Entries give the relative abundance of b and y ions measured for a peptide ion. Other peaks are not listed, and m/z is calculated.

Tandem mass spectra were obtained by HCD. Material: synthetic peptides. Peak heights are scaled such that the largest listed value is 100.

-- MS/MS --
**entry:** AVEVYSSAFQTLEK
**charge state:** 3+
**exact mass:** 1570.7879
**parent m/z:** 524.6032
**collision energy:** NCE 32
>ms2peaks
  [147.113:56] y1+
  [171.113:100] b2+
  [276.155:19] y2+
  [300.155:61] b3+
  [389.239:11] y3+
  [399.224:37] b4+
  [490.287:34] y4+
  [562.287:8] b5+
  [618.346:25] y5+
  [736.351:9] b7+
  [765.414:30] y6+
  [1010.515:14] y9+
  [1173.579:6] y10+

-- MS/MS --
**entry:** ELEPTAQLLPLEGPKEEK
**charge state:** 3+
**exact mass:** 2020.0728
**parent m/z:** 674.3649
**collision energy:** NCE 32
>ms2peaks
  [147.113:21] y1+
  [243.134:56] b2+
  [276.155:15] y2+
  [344.187:7] y6++
  [372.177:13] b3+
  [405.198:3] y3+
  [513.777:54] y9++
  [570.319:19] y10++
  [626.861:8] y11++
  [630.346:7] y5+
  [641.314:2] b6+
  [687.367:21] y6+
  [690.890:7] y12++
  [726.409:18] y13++
  [769.373:4] b7+
  [776.933:11] y14++
  [816.410:17] y7+
  [825.459:56] y15++
  [882.457:5] b8+
  [889.980:6] y16++
  [929.494:7] y8+
  [1026.547:100] y9+
  [1139.631:24] y10+
  [1252.715:10] y11+
  [1451.810:3] y13+

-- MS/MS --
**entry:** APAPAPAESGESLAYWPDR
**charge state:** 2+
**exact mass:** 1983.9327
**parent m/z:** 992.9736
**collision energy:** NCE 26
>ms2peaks
  [169.097:13] b2+
  [175.119:6] y1+
  [240.134:15] b3+
  [337.187:11] b4+
  [387.199:25] y3+
  [408.224:32] b5+
  [505.277:1] b6+
  [573.278:17] y4+
  [576.314:3] b7+
  [705.357:5] b8+
  [736.341:7] y5+
  [789.365:44] y14++
  [792.389:2] b9+
  [807.378:7] y6+
  [824.884:4] y15++
  [873.410:100] y16++
  [908.929:26] y17++
  [920.462:2] y7+
  [957.455:15] y18++
  [978.453:3] b11+
  [1007.495:6] y8+
  [1065.485:1] b12+
  [1136.537:1] y9+
  [1178.569:2] b13+
  [1193.559:6] y10+
  [1249.606:2] b14+
  [1280.591:10] y11+
  [1409.633:5] y12+
  [1412.669:4] b15+
  [1480.670:2] y13+
  [1577.723:19] y14+
  [1598.749:3] b16+
  [1648.760:2] y15+
  [1745.813:3] y16+
  [1816.850:2] y17+

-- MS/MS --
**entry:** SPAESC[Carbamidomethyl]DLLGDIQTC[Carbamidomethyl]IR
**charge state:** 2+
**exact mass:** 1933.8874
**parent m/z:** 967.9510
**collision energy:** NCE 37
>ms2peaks
  [175.119:26] y1+
  [185.092:58] b2+
  [256.129:60] b3+
  [288.203:7] y2+
  [385.172:38] b4+
  [448.234:11] y3+
  [472.204:7] b5+
  [549.281:19] y4+
  [632.234:2] b6+
  [677.340:23] y5+
  [747.261:15] b7+
  [790.424:91] y6+
  [860.345:4] b8+
  [905.451:17] y7+
  [962.472:100] y8+
  [973.430:2] b9+
  [1075.556:59] y9+
  [1188.641:41] y10+
  [1303.667:21] y11+
  [1463.698:19] y12+
  [1550.730:28] y13+
  [1679.773:9] y14+
  [1750.810:8] y15+

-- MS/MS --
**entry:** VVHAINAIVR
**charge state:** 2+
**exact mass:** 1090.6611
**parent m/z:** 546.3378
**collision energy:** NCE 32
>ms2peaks
  [175.119:12] y1+
  [199.144:3] b2+
  [274.187:1] y2+
  [336.203:21] b3+
  [387.271:1] y3+
  [407.240:7] b4+
  [447.269:100] y8++
  [458.309:3] y4+
  [496.804:10] y9++
  [520.324:1] b5+
  [572.352:15] y5+
  [634.367:1] b6+
  [685.436:35] y6+
  [705.404:1] b7+
  [756.473:63] y7+
  [818.488:1] b8+
  [893.532:25] y8+
  [992.600:1] y9+

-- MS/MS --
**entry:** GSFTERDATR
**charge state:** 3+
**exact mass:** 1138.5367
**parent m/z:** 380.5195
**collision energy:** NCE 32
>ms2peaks
  [145.061:10] b2+
  [175.119:18] y1+
  [276.167:3] y2+
  [309.670:12] y5++
  [347.204:16] y3+
  [374.191:18] y6++
  [424.715:100] y7++
  [462.231:10] y4+
  [498.249:65] y8++
  [541.765:3] y9++